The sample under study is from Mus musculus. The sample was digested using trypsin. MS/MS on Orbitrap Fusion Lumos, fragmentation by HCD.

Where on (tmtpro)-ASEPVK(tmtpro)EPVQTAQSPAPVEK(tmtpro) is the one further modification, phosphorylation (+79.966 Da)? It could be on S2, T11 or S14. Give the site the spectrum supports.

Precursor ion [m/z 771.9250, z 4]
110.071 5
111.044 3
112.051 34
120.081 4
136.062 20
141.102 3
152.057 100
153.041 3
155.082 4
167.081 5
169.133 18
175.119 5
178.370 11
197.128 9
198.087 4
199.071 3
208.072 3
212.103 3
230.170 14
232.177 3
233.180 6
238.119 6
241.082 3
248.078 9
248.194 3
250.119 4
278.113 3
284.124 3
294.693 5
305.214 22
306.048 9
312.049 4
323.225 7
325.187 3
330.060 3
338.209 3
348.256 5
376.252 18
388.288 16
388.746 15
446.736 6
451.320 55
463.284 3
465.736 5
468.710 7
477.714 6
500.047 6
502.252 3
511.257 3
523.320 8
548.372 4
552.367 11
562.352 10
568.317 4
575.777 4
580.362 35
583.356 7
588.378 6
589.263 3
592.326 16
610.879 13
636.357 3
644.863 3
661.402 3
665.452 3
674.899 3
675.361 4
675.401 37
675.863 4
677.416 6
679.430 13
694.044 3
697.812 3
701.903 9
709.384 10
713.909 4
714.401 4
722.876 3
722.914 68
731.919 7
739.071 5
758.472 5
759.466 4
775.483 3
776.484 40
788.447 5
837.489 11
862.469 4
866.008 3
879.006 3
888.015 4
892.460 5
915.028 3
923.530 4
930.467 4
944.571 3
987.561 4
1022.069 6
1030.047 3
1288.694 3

The site is S14, that is, (tmtpro)-ASEPVK(tmtpro)EPVQTAQS(ph)PAPVEK(tmtpro). Ion(s) b(11)(2+) at 888.015, b(12)(2+) at 923.530 and b(13)(2+) at 987.561: match for S14, no match for T11. The evidence from b(3) at 592.326, b(6)(2+) at 610.879 and b(7)(2+) at 675.401 fits S14 and not S2.

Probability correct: 99%
Matched peaks: 305.214 tag ion; 325.187 int PVQ; 348.256 a(1); 376.252 b(1); 388.746 y(4)(2+); 451.320 y(1); 463.284 b(2); 562.352 y(2)-H2O; 580.362 y(2); 592.326 b(3); 610.879 b(6)(2+); 675.401 b(7)(2+); 679.430 y(3); 758.472 y(4)-H2O; 776.484 y(4); 788.447 b(5); 837.489 b(10)(2+); 879.006 b(11)-H2O(2+); 888.015 b(11)(2+); 923.530 b(12)(2+); 944.571 y(6); 987.561 b(13)(2+); 1022.069 b(14)-H3PO4(2+)